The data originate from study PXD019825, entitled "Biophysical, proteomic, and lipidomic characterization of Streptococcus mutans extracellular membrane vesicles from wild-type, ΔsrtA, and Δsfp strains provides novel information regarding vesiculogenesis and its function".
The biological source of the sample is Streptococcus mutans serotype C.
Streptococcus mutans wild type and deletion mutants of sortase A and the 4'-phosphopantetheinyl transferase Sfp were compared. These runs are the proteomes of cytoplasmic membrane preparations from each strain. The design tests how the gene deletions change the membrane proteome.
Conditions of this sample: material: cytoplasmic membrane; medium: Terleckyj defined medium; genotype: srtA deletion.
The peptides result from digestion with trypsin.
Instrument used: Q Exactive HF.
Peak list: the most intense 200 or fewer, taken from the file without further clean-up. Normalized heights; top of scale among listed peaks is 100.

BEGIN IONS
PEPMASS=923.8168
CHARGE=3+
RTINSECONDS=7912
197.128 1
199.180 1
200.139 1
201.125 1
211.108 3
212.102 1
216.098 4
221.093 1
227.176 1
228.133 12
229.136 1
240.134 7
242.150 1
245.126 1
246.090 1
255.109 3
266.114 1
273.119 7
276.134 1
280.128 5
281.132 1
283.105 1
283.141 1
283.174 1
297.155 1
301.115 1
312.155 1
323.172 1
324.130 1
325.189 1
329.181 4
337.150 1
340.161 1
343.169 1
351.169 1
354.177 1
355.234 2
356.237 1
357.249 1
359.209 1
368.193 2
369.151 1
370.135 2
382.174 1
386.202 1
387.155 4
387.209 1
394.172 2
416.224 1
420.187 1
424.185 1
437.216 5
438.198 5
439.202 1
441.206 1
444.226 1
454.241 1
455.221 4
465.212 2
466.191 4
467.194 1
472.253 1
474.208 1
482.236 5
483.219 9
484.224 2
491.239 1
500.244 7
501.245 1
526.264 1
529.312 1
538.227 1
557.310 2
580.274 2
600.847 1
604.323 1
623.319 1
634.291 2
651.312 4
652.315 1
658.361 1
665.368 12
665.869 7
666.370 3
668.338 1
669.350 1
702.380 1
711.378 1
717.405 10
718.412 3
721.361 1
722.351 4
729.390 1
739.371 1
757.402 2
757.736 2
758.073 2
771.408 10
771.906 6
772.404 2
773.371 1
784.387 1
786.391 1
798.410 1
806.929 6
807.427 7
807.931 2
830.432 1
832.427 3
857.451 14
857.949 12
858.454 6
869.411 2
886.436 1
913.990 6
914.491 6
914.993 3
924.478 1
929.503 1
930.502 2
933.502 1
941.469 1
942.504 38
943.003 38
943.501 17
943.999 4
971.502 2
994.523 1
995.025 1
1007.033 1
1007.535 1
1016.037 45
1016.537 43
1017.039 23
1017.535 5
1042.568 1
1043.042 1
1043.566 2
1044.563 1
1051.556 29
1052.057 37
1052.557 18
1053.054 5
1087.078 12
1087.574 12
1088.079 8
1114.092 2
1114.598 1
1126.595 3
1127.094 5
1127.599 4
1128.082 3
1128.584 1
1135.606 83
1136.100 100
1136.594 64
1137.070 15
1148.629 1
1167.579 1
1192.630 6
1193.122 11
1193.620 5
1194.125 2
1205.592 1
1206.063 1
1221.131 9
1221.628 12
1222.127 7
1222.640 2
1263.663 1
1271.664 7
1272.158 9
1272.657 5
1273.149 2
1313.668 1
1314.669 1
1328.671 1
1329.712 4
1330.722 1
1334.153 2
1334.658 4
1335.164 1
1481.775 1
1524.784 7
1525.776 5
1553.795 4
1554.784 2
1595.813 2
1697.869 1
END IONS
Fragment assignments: 491.239 -> y4, 604.323 -> y5 +I, 717.405 -> y6 +L, 359.209 -> y6²⁺, 832.427 -> y7 +D, 600.847 -> y10²⁺ +VIR, 1329.712 -> y11 +E, 665.368 -> y11²⁺, 771.408 -> y13²⁺ +PD, 806.929 -> y14²⁺ +A, 857.451 -> y15²⁺ +T, 913.990 -> y16²⁺ +L, 942.504 -> y17²⁺ +G, 1016.037 -> y18²⁺ +F, 1051.556 -> y19²⁺ +A, 1087.078 -> y20²⁺ +A, 1135.606 -> y21²⁺ +P, 1192.630 -> y22²⁺ +N, 1221.131 -> y23²⁺ +G, 1271.664 -> y24²⁺ +T, 1328.671 -> y25²⁺ +N, 228.133 -> b2 +LN, 329.181 -> b3 +T, 386.202 -> b4 +G, 500.244 -> b5 +N, 668.338 -> b7 +PA, 739.371 -> b8 +A, 886.436 -> b9 +F, 343.169 -> y3-NH3, 474.208 -> y4-NH3, 971.502 -> y8-NH3, 1524.784 -> y13-NH3, 1595.813 -> y14-NH3, 798.410 -> y14-NH3²⁺, 933.502 -> y17-H2O²⁺, 1007.033 -> y18-H2O²⁺, 1042.568 -> y19-H2O²⁺, 1043.042 -> y19-NH3²⁺, 1126.595 -> y21-H2O²⁺, 1127.094 -> y21-NH3²⁺, 211.108 -> b2-NH3, 312.155 -> b3-NH3, 368.193 -> b4-H2O, 482.236 -> b5-H2O, 483.219 -> b5-NH3, 580.274 -> b6-NH3, 651.312 -> b7-NH3, 721.361 -> b8-H2O, 722.351 -> b8-NH3, 869.411 -> b9-NH3, 200.139 -> a2, 472.253 -> a5, 711.378 -> a8, 212.102 -> int NP, 216.098 -> int NT, 240.134 -> int PAA, 246.090 -> int MN, 255.109 -> int NTG-H2O, 273.119 -> int NTG, 276.134 -> int AFG, 283.141 -> int NPA, 340.161 -> int GNPA, 354.177 -> int NPAA, 444.226 -> int PAAFG, 557.310 -> int PAAFGL, 229.136 -> b2 iso1, 484.224 -> b5-NH3 iso1, 501.245 -> b5 iso1, 652.315 -> b7-NH3 iso1, 665.869 -> y11²⁺ iso1, 666.370 -> y11²⁺ iso2, 718.412 -> y6 iso1, 771.906 -> y13²⁺ iso1, 772.404 -> y13²⁺ iso2, 807.427 -> y14²⁺ iso1, 807.931 -> y14²⁺ iso2, 857.949 -> y15²⁺ iso1, 858.454 -> y15²⁺ iso2, 914.491 -> y16²⁺ iso1, 914.993 -> y16²⁺ iso2, 943.003 -> y17²⁺ iso1, 943.501 -> y17²⁺ iso2, 943.999 -> y17²⁺ iso3, 1007.535 -> y18-H2O²⁺ iso1, 1016.537 -> y18²⁺ iso1, 1017.039 -> y18²⁺ iso2, 1017.535 -> y18²⁺ iso3, 1052.057 -> y19²⁺ iso1, 1052.557 -> y19²⁺ iso2, 1053.054 -> y19²⁺ iso3, 1087.574 -> y20²⁺ iso1, 1088.079 -> y20²⁺ iso2, 1127.599 -> y21-NH3²⁺ iso1, 1136.100 -> y21²⁺ iso1, 1136.594 -> y21²⁺ iso2, 1193.122 -> y22²⁺ iso1, 1193.620 -> y22²⁺ iso2, 1194.125 -> y22²⁺ iso3, 1221.628 -> y23²⁺ iso1, 1222.127 -> y23²⁺ iso2, 1222.640 -> y23²⁺ iso3, 1272.158 -> y24²⁺ iso1, 1272.657 -> y24²⁺ iso2, 1273.149 -> y24²⁺ iso3, 1330.722 -> y11 iso1, 1525.776 -> y13-NH3 iso1
Best match: LNTGNPAAFGLTAPDEVIRDLIMNAR (very strong, 99%)
Mods: none; Formula: C120H197N35O38S; Calculated mass: 2768.4279 Da; Share of listed intensity explained: 88%; Bonds covered: 19 of 25; From protein: alanine transaminase (IGS65_009315, A0AAX1K5F5); Organism: Streptococcus mutans; Precursor neutral mass: 2768.429 Da; Order not fixed by the main ion series: P14-D15, V17-R19, M23-R26
Likely also present: ILQLPFDAQEASEAEKEYTGVVGGLLVQNQDVVK [z=4] - 227.176 -> b2, 355.234 -> b3, 702.380 -> y6, 830.432 -> y7, 929.503 -> y8, 1313.668 -> b12